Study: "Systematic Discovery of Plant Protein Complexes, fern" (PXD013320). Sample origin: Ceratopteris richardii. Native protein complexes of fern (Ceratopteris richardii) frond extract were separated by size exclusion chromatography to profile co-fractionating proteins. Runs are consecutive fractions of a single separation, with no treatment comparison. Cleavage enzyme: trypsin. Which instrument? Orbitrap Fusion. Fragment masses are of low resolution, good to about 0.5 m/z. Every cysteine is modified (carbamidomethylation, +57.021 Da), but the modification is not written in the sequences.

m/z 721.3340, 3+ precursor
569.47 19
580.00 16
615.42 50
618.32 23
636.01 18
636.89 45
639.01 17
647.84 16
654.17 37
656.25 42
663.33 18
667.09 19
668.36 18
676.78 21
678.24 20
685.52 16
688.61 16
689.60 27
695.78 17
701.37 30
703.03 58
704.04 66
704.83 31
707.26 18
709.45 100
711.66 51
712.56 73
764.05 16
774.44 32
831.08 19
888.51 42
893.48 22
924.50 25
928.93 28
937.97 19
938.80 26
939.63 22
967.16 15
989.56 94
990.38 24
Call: LATTDLCDAHMDSIASGDLR
Reliability: 90%
Calculated mass: 2160.9780 Da
Share of listed intensity explained: 29%
Source protein: 4-hydroxy-4-methyl-2-oxoglutarate aldolase (KP509_04G069700, A0A8T2UXW9)
Taxon: Ceratopteris richardii
Precursor neutral mass: 2160.980 Da
Stretches of unproven order: L1-A2, C7-D8, A9-I14, A15-D18, L19-R20
Peak assignments: b6 or b11++ = 615.42, y6 = 618.32, y12++ = 636.89, b14-H2O++ = 764.05, y14++ = 774.44, y15++ = 831.08, y16++ = 888.51, b18++ = 937.97, y17++ = 938.80, y18++ = 989.56